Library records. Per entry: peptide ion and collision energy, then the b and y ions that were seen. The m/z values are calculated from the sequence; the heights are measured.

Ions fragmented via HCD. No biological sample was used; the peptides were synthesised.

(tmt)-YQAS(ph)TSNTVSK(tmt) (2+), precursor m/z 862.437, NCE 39
376.276 : 70 [y_1];
393.234 : 91 [b_1];
463.308 : 89 [y_2];
521.292 : 100 [b_2];
562.376 : 31 [y_3];
592.329 : 33 [b_3];
663.424 : 27 [y_4];
777.467 : 13 [y_5];
864.499 : 21 [y_6];
965.547 : 16 [y_7]

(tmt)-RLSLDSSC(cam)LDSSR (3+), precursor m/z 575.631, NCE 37
175.119 : 39 [y_1];
193.639 : 7 [b_1++];
250.181 : 1 [b_2++];
262.151 : 5 [y_2];
293.697 : 8 [b_3++];
349.183 : 67 [y_3];
350.239 : 5 [b_4++];
369.166 : 2 [y_6++];
386.271 : 5 [b_1];
407.753 : 100 [b_5++];
451.269 : 7 [b_6++];
464.210 : 27 [y_4];
494.785 : 9 [b_7++];
574.800 : 18 [b_8++];
577.294 : 24 [y_5];
631.342 : 5 [b_9++];
688.856 : 36 [b_10++];
699.471 : 3 [b_4];
732.372 : 3 [b_11++];
737.325 : 17 [y_6];
775.888 : 4 [b_12++];
814.498 : 8 [b_5];
824.357 : 13 [y_7];
901.530 : 2 [b_6];
911.389 : 34 [y_8];
988.562 : 3 [b_7];
1026.416 : 8 [y_9];
1148.593 : 2 [b_8];
1226.532 : 2 [y_11]

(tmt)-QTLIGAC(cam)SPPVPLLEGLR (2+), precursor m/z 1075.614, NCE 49
175.119 : 37 [y_1];
288.203 : 2 [y_2];
345.224 : 24 [y_3];
358.229 : 100 [b_1];
459.276 : 84 [b_2];
474.267 : 3 [y_4];
572.361 : 46 [b_3];
587.351 : 3 [y_5];
685.445 : 20 [b_4];
742.466 : 23 [b_5];
797.488 : 11 [y_7];
813.503 : 11 [b_6];
973.534 : 5 [b_7];
993.609 : 4 [y_9];
1060.566 : 3 [b_8];
1090.662 : 10 [y_10];
1177.694 : 2 [y_11];
1465.783 : 2 [y_14]

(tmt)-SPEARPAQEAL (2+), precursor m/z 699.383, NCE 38
132.102 : 11 [y_1];
203.139 : 10 [y_2];
317.202 : 100 [b_1];
332.182 : 2 [y_3];
385.722 : 18 [b_5++];
434.248 : 1 [b_6++];
460.240 : 2 [y_4];
469.766 : 5 [b_7++];
533.796 : 8 [b_8++];
541.285 : 2 [y_10++];
543.298 : 38 [b_3];
598.317 : 33 [b_9++];
614.335 : 9 [b_4];
628.330 : 12 [y_6];
633.836 : 14 [b_10++];
770.436 : 4 [b_5];
784.431 : 2 [y_7];
855.468 : 23 [y_8];
984.511 : 1 [y_9];
1081.564 : 32 [y_10]

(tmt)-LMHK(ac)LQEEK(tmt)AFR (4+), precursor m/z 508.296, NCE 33
175.119 : 7 [y_1];
306.180 : 5 [b_3++];
322.187 : 1 [y_2];
343.254 : 9 [b_1];
375.745 : 6 [y_4++];
391.233 : 50 [b_4++];
393.224 : 2 [y_3];
440.266 : 12 [y_5++];
447.775 : 11 [b_5++];
473.943 : 3 [y_9+++];
474.295 : 34 [b_2];
504.787 : 29 [y_6++];
511.805 : 4 [b_6++];
519.630 : 5 [y_10+++];
546.653 : 5 [b_9+++];
563.310 : 2 [y_11+++];
568.817 : 65 [y_7++];
570.332 : 7 [b_10+++];
576.326 : 2 [b_7++];
611.354 : 20 [b_3];
619.355 : 1 [b_11+++];
625.359 : 100 [y_8++];
710.411 : 37 [y_9++];
778.941 : 3 [y_10++];
781.459 : 3 [b_4]